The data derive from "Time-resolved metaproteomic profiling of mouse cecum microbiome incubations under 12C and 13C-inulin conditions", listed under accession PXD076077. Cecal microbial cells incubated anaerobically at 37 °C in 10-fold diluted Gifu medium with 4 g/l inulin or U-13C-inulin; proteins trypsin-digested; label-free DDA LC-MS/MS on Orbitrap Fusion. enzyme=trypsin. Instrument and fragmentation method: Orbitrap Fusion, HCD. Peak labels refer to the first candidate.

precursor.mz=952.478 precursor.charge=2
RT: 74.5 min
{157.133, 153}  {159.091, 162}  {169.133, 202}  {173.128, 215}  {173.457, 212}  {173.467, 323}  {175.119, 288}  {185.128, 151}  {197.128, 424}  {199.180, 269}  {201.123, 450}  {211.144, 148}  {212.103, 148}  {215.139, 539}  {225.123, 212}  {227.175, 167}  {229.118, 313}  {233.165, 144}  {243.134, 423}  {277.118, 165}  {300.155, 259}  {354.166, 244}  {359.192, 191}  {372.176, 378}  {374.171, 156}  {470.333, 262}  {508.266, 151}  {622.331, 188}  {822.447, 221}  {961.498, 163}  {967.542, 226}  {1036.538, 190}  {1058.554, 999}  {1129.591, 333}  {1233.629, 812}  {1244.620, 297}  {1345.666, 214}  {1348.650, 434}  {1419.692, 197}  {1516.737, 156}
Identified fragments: 215.14 = a2, 225.12 = b2-H2O, 243.13 = b2, 300.16 = internal LAD, 354.17 = b3-H2O, 372.18 = b3, 374.17 = internal PFE, 1233.63 = y11, 1348.65 = y12, 1419.69 = y13
Sequence: EIELADPFENMGAQLVK - very likely, 90%
Mods: none
Molecular formula: C84H134N20O28S
Monoisotopic mass: 1902.9397 Da
Intensity explained: 33%
Backbone bonds with an ion: 5 of 16
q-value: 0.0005
Precursor neutral mass: 1902.941 Da
Residues whose order the peaks leave open: E1-I2, P7-K17